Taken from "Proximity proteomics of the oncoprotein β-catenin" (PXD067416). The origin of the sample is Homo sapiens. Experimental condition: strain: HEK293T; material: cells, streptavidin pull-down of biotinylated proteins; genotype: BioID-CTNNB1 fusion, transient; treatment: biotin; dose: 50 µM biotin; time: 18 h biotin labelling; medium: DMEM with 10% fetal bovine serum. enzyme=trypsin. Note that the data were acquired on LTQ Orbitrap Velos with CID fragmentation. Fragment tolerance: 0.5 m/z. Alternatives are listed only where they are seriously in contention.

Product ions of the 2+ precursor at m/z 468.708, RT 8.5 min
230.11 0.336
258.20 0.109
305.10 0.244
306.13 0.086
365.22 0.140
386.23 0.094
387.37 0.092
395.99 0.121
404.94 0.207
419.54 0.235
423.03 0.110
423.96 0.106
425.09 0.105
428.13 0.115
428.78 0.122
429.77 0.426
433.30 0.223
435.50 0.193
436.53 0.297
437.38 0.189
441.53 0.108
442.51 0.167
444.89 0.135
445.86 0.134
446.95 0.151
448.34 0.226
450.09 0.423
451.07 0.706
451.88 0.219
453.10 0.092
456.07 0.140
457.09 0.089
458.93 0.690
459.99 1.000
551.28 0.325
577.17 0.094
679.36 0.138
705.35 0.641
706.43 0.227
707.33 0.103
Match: AGEQGEAM(+15.99)K
ID confidence: 0.99
Modifications: oxidation on M8
Theoretical neutral mass: 935.4018 Da
Matched intensity: 27%
From protein: Protein PRRC2B (PRRC2B, Q5JSZ5)
Organism: Homo sapiens
Fragment assignments: [(230.11, "a3"), (258.20, "b3"), (365.22, "y3"), (386.23, "b4"), (404.94, "y7^2"), (433.30, "y8^2"), (459.99, "parent-H2O^2"), (551.28, "y5"), (679.36, "y6")]